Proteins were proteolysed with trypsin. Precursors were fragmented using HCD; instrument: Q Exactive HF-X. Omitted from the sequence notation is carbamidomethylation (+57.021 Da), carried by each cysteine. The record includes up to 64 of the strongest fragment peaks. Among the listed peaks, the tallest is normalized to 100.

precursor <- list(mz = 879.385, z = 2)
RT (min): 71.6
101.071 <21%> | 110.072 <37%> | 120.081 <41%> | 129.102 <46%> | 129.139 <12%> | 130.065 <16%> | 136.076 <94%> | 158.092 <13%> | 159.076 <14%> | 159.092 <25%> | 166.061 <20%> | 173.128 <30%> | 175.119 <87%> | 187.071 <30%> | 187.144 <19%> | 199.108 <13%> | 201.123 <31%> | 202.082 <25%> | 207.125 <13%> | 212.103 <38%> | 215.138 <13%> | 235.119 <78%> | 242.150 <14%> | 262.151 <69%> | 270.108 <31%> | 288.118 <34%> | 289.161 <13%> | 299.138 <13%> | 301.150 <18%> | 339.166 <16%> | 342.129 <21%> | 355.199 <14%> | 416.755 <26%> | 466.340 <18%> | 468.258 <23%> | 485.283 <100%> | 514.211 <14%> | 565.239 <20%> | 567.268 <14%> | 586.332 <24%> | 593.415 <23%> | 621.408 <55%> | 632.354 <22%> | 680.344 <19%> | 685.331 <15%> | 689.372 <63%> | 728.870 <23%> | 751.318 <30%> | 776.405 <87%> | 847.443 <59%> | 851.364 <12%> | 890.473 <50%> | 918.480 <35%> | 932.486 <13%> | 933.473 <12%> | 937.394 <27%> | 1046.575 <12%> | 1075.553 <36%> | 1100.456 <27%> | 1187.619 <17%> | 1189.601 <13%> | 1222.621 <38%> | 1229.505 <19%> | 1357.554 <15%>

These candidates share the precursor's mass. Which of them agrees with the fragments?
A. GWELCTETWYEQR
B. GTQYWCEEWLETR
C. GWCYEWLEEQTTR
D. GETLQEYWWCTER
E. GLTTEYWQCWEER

The answer is D, GETLQEYWWCTER.

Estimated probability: 99%
Peaks accounted for: imm. Q at 101.071, imm. Y at 136.076, y1-NH3 at 158.092, a2 at 159.076, imm. W at 159.092, y1 at 175.119, b2 at 187.071, b3-H2O at 270.108, b3 at 288.118, y4 at 565.239, y5 at 751.318, y6 at 937.394, y7 at 1100.456, y8 at 1229.505, y9 at 1357.554